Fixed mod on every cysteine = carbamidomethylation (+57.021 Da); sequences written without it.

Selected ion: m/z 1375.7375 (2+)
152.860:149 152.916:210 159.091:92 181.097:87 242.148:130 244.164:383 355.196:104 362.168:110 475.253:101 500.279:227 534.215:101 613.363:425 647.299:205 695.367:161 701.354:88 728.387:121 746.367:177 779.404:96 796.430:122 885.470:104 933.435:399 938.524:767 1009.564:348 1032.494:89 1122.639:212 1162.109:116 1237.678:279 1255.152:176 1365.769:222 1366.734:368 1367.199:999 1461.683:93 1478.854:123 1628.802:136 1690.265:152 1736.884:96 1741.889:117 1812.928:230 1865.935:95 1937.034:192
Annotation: 244.164: y2; 500.279: y5; 613.363: y6; 728.387: y7; 938.524: y9; 1009.564: y10; 1122.639: y11; 1237.678: y12; 1365.769: y13; 1478.854: y14; 1937.034: y18; 1162.109: y22++; 1255.152: y23++; 242.148: b2; 701.354: b6; 885.470: b8; 1628.802: b14; 1741.889: b15; 1812.928: b16; 355.196: y3-NH3; 796.430: b7-H2O; 1366.734: prec-H2O++; 1367.199: prec-NH3++; 159.091: Imm-W
Top candidate: QIWTATLAEEELKDLAPLDLGAQPK
Estimated confidence: very high, 99%
Lower-ranked matches: none
Molecular formula: C124H200N30O40
Monoisotopic mass: 2749.4538 Da
Mass error: +2.4 ppm
Cleavages seen: 15 of 24
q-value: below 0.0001
Protein match: Anaphase-promoting complex subunit 4 WD40 domain-containing protein (AXG93_4448s1090, A0A176VCS9)
Protein positions: 424-448
Precursor neutral mass: 2749.460 Da
Stretches of unproven order: Q1-I2, T4-T6, P17-L18, G21-Q23, P24-K25
Another precursor seems to contribute: GDPTYLVVENDGTLATYGINAVCTHLGCVVPFNNAENK, 3+, precursor 1374.99. Ions: 534.215: b5; 647.299: b6; 746.367: b7; 933.435: y8

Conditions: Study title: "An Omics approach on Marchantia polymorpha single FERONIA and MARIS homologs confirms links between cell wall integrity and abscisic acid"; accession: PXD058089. The sample originates from Marchantia polymorpha. Digestion was done with trypsin. The mass spectrometer used was Q Exactive Plus, with HCD as the fragmentation method.